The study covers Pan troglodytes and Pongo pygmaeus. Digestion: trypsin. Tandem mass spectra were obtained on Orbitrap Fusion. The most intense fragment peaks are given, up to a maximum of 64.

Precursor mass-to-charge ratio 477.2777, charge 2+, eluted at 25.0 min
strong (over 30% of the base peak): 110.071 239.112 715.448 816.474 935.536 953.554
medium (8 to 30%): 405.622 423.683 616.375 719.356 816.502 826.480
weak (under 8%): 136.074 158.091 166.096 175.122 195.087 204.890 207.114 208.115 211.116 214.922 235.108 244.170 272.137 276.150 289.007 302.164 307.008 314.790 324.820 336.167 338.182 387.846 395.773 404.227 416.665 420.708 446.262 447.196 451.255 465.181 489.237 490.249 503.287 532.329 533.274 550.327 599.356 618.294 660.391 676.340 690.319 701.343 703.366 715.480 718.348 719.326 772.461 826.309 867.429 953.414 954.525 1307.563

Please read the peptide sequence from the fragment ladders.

Given a precursor m/z of 477.2777 and a charge of 2+, the neutral mass equals 952.541 Da.

y ions in order from the C-terminus, measured from water plus a proton (19.018):
y1 175.122: +156.104 = R
y3 404.227: +229.105 = tentatively Q + T, order unknown
y4 503.287: +99.060 = V
y5 616.375: +113.088 = L/I
y6 715.448: +99.073 = V
y7 816.502: +101.054 = T
The gap from the last y ion to the whole peptide (MH+) is 137.05, which corresponds to H

b ions, from the N-terminus, starting at a proton (1.007):
b2 239.112: +238.105 = tentatively H + T, order unknown
b3 338.182: +99.070 = V
b5 550.327: +212.145 = tentatively L/I + V, order unknown
From: last b ion; to: whole peptide (MH+ - H2O); difference: 385.21 = a gap (residues unknown)

Result: HTVLV[229.105]R, incomplete where a mass is shown. Any L could be I.

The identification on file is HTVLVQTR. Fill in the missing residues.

229.105 = QT (calculated 229.106)
The whole peptide comes to 952.545 Da, against 952.541 measured.

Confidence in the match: 0.99
What each peak is: y1+ (175.122); y3+ (404.227); y4+ (503.287); y5+ (616.375); y6+ (715.448); y7+ (816.502); b2+ (239.112); b3+ (338.182); b5+ (550.327); y1-NH3+ (158.091); y5-NH3+ (599.356); b5-H2O+ (532.329); b6-H2O+ (660.391); a2+ (211.116); p+ (953.554); Imm-H (110.071)